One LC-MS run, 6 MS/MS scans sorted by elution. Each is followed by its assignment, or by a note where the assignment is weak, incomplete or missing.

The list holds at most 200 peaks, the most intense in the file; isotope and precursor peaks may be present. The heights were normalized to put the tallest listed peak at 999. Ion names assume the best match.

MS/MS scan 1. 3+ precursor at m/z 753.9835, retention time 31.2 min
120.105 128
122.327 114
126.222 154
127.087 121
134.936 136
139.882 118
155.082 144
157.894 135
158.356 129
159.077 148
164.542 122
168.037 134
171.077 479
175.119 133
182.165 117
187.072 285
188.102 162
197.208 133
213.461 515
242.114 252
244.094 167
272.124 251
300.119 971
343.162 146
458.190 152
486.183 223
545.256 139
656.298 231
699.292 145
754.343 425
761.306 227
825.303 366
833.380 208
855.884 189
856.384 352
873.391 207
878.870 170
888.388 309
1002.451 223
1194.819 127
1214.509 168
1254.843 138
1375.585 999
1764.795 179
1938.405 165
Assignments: 175.12: y(1), 825.30: y(7), 1375.59: y(13), 187.07: b(2), 300.12: b(3), 486.18: b(5), 761.31: y(7)-64, 878.87: y(18)-18(2+), 159.08: a(2), 272.12: a(3), 458.19: a(5), 242.11: internal GPS, 343.16: internal P(+15.99)GTA
Plausible peptides:
* GEP(+15.99)GEP(+15.99)GTAGPP(+15.99)GPSVGDEDSM(+15.99)R | outside chance, 35%
Observed mass: 2258.929 Da

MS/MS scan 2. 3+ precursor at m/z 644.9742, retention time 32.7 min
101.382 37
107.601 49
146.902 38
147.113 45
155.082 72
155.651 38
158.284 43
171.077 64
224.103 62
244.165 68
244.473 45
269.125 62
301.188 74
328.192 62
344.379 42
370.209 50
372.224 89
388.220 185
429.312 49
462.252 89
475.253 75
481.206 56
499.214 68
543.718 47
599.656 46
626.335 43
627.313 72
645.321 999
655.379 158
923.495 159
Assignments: 147.11: y(1), 244.17: y(2), 301.19: y(3), 372.22: y(4), 655.38: y(7), 328.19: y(7)(2+), 923.50: y(10), 462.25: y(10)(2+), 269.13: internal PGN
Plausible peptides:
* DGPP(+15.99)GPAGNSGSPGNP(+15.99)GIAGPK | outside chance, 35%
Observed mass: 1931.901 Da

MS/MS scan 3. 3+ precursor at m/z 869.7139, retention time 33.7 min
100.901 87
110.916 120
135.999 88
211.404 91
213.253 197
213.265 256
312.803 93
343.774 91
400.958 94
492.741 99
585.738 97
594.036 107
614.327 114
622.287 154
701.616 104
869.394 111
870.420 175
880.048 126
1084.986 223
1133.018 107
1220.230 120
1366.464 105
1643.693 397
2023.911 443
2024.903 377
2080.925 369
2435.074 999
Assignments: 614.33: y(6), 622.29: y(12)(2+), 1643.69: y(16), 2023.91: y(20), 2080.93: y(21), 1133.02: y(23)(2+), 2435.07: y(25), 2024.90: y(20) isotope
Plausible peptides:
* GDP(+15.99)GPSGPP(+15.99)GIP(+15.99)GDDGERGDDGEVGPR | outside chance, 35%
Observed mass: 2606.120 Da

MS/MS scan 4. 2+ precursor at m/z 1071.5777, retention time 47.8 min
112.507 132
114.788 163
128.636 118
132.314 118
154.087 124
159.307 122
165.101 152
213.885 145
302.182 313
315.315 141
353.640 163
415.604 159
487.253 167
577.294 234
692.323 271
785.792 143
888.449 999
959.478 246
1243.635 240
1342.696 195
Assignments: 577.29: y(6), 692.32: y(7), 888.45: y(9), 959.48: y(10), 1243.64: y(13), 1342.70: y(14), 487.25: b(5)
Plausible peptides:
* SLTQGSLIVGNLAPVN(+0.98)GTSQGK | probable, 90%
Bonds covered: 7 of 21 | Observed mass: 2141.141 Da

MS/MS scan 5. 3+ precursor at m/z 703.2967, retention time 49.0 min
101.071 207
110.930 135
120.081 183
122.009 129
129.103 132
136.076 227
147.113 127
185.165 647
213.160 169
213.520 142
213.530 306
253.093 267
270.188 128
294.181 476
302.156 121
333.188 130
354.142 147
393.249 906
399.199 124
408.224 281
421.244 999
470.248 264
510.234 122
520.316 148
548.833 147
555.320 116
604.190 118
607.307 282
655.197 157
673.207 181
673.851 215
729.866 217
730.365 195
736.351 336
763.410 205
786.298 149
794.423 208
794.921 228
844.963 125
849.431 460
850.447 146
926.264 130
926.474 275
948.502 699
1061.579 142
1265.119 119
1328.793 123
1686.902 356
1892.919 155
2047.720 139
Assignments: 147.11: y(1), 294.18: y(2), 408.22: y(4), 763.41: y(7), 926.47: y(8), 253.09: b(2), 354.14: b(3), 604.19: b(5), 129.10: y(1)-18, 673.21: b(6)-18, 786.30: b(7)-18, 101.07: immonium Q, 120.08: immonium F, 136.08: immonium Y
Plausible peptides:
* N(+0.98)HTC(+45.99)TSLQTC(+45.99)YNLQGGFK | probable, 90%
Bonds covered: 8 of 17 | Observed mass: 2106.868 Da

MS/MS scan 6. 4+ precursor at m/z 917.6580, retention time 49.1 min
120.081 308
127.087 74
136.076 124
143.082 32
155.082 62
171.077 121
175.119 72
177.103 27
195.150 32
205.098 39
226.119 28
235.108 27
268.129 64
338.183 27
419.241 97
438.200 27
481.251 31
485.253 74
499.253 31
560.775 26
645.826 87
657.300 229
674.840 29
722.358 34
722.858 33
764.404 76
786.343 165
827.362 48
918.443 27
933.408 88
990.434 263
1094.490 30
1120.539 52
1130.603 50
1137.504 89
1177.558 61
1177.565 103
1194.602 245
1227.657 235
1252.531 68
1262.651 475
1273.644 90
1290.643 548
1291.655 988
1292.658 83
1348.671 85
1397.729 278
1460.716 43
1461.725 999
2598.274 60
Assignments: -
Plausible peptides: no reliable match
Observed mass: 3666.603 Da

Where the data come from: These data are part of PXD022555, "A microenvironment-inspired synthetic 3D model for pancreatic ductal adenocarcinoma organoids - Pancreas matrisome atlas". The specimen is from Mus musculus. Sample details: strain: C57BL/6; material: pancreas; health: normal; extract: extracellular matrix proteins. The protein sample was treated with trypsin for digestion. Tandem mass spectra were obtained on Q Exactive HF-X.